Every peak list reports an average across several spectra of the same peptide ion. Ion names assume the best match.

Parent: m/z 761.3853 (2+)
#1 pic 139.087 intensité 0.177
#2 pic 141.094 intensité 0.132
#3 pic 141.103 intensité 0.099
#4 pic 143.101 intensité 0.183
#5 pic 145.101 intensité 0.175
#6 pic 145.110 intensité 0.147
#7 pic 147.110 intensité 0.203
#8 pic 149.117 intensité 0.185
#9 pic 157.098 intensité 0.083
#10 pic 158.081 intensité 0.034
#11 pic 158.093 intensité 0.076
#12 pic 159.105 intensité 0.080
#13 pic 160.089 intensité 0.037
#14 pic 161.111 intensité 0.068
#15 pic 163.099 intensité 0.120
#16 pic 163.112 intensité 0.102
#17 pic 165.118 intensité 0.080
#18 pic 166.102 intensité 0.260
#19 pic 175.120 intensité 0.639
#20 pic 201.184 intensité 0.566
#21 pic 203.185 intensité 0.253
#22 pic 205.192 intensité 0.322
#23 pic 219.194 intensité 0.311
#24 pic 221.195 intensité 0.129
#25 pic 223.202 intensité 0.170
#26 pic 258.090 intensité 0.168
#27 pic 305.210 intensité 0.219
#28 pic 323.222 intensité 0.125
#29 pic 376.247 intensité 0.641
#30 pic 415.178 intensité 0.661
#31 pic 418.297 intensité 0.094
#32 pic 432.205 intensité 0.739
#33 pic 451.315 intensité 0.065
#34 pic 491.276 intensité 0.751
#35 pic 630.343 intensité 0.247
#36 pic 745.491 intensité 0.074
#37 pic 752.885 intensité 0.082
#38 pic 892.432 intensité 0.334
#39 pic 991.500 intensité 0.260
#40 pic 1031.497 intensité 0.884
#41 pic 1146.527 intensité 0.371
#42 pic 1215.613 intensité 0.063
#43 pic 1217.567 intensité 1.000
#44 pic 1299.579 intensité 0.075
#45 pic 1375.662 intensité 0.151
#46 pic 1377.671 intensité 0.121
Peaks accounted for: [(175.12, "y1"), (432.21, "y3"), (630.34, "y5"), (1031.50, "y9"), (1146.53, "y10"), (376.25, "b1"), (491.28, "b2"), (892.43, "b6"), (991.50, "b7"), (158.09, "y1-NH3"), (415.18, "y3-NH3"), (752.89, "p-NH3++"), (258.09, "PC[Carbamidomethyl] internal"), (305.21, "whole tag")]
ID: [iTRAQ8plex]-ADGSQEVVPC[Carbamidomethyl]R
Match confidence: 99%
Runners-up: -
PTMs: an iTRAQ 8-plex tag on the N-terminus and carbamidomethylation on C10 | Calculated monoisotopic mass: 1520.7560 Da | Bond coverage: 6 of 10 | Organism: Escherichia coli | Residues the ladder does not order: G3-E6, P9-C10

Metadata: The sample was taken from Escherichia coli. The fragments were produced by HCD.